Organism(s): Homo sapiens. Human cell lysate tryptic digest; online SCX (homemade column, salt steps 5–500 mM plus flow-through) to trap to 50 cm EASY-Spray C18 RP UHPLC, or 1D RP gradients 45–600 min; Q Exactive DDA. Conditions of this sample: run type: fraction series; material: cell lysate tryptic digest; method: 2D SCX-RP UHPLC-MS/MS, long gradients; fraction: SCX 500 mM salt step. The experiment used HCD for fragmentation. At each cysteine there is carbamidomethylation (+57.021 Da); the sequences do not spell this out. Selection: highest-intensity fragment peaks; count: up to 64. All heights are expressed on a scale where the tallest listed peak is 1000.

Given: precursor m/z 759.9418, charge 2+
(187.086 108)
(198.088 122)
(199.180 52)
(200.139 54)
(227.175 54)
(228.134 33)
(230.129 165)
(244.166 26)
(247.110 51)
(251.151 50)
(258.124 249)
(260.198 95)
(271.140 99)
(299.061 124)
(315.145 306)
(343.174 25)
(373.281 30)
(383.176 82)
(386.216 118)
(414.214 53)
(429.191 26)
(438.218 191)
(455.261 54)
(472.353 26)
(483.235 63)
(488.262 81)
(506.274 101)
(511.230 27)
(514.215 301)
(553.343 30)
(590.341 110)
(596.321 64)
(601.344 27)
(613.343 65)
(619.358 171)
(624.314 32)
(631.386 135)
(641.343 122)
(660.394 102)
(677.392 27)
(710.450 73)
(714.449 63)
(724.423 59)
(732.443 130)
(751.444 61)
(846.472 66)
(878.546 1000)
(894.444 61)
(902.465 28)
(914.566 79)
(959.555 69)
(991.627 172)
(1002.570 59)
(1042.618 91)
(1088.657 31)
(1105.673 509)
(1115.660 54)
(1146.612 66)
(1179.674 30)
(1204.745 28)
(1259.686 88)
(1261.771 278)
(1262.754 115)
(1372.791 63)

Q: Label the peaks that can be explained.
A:
- y2 +IK, 260.198
- y3 +I, 373.281
- y4 +V, 472.353
- y6 +HT, 710.450
- y8 +PA, 878.546
- y9 +L, 991.627
- y10 +N, 1105.673
- y10(2+), 553.343
- y11 +V, 1204.745
- y12 +G, 1261.771
- y12(2+), 631.386
- y13(2+) +W, 724.423
- b2 +AW, 258.124
- b3 +G, 315.145
- b4 +V, 414.214
- b6 +NL, 641.343
- b11, 1146.612
- b12 +I, 1259.686
- b13 +I, 1372.791
- y10-NH3, 1088.657
- b5-NH3, 511.230
- b6-NH3, 624.314
- a2, 230.129
- a4, 386.216
- a6, 613.343
- p-NH3(2+), 751.444
- internal II-CO, 199.180
- internal NL-CO, 200.139
- internal II, 227.175
- internal NL, 228.134
- internal GVN, 271.140
- internal WGV, 343.174
- internal PAHTV, 506.274
- internal PAHTVI, 619.358

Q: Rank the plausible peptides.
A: AWGVNLPAHTVIIK
Est. probability: 0.99

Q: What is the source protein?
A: U5 small nuclear ribonucleoprotein 200 kDa helicase (SNRNP200, O75643), residues 816 to 829.